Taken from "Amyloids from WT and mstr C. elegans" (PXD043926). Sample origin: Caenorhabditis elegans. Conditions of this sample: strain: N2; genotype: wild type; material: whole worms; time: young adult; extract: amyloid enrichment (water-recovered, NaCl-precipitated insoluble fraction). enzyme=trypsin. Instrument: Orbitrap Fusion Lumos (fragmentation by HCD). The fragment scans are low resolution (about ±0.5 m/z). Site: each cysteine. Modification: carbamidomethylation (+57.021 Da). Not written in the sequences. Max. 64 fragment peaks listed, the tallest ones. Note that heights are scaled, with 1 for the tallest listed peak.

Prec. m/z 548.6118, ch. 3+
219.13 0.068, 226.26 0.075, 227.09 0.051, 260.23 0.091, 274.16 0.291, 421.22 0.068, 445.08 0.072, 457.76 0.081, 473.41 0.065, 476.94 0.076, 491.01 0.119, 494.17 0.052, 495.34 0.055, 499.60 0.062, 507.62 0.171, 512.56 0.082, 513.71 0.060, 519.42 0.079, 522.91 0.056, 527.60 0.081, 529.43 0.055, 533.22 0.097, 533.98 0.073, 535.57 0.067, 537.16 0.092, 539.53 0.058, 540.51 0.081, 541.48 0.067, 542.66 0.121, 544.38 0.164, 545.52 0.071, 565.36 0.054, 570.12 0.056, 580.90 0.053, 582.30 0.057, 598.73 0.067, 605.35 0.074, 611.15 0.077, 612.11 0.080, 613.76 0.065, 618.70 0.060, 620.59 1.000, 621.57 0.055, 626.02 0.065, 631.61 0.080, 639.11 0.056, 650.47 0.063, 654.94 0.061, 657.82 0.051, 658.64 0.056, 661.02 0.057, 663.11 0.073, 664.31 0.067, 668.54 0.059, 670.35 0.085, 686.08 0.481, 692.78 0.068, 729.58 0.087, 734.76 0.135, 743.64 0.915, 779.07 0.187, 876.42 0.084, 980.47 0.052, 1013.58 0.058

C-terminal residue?
Lysine, written K.

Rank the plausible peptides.
SADMPEHFKQNVLK
P(correct): 0.99

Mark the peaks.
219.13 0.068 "unknown", 226.26 0.075 "unknown", 227.09 0.051 "unknown", 260.23 0.091 "y2", 274.16 0.291 "b3", 421.22 0.068 "unknown", 445.08 0.072 "unknown", 457.76 0.081 "y11+++", 473.41 0.065 "y4", 476.94 0.076 "unknown", 491.01 0.119 "unknown", 494.17 0.052 "unknown", 495.34 0.055 "unknown", 499.60 0.062 "unknown", 507.62 0.171 "y8++", 512.56 0.082 "unknown", 513.71 0.060 "unknown", 519.42 0.079 "unknown", 522.91 0.056 "unknown", 527.60 0.081 "unknown", 529.43 0.055 "unknown", 533.22 0.097 "unknown", 533.98 0.073 "unknown", 535.57 0.067 "unknown", 537.16 0.092 "unknown", 539.53 0.058 "unknown", 540.51 0.081 "unknown", 541.48 0.067 "unknown", 542.66 0.121 "precursor-H2O+++", 544.38 0.164 "unknown", 545.52 0.071 "unknown", 565.36 0.054 "unknown", 570.12 0.056 "unknown", 580.90 0.053 "unknown", 582.30 0.057 "unknown", 598.73 0.067 "unknown", 605.35 0.074 "unknown", 611.15 0.077 "unknown", 612.11 0.080 "unknown", 613.76 0.065 "unknown", 618.70 0.060 "unknown", 620.59 1.000 "y10++", 621.57 0.055 "unknown", 626.02 0.065 "unknown", 631.61 0.080 "unknown", 639.11 0.056 "unknown", 650.47 0.063 "unknown", 654.94 0.061 "unknown", 657.82 0.051 "unknown", 658.64 0.056 "unknown", 661.02 0.057 "unknown", 663.11 0.073 "unknown", 664.31 0.067 "unknown", 668.54 0.059 "unknown", 670.35 0.085 "unknown", 686.08 0.481 "y11++", 692.78 0.068 "unknown", 729.58 0.087 "y6", 734.76 0.135 "y12-H2O++ or y12-NH3++", 743.64 0.915 "y12++", 779.07 0.187 "y13++", 876.42 0.084 "y7", 980.47 0.052 "unknown", 1013.58 0.058 "y8"

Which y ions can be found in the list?
y2, y4, y6, y7, y8, y10, y11, y12 and y13.

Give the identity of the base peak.
The peak at m/z 620.59 comes from y10++, that is, the last 10 residues (PEHFKQNVLK), charge 2+.

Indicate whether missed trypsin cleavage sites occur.
1; cleavage was missed after K9.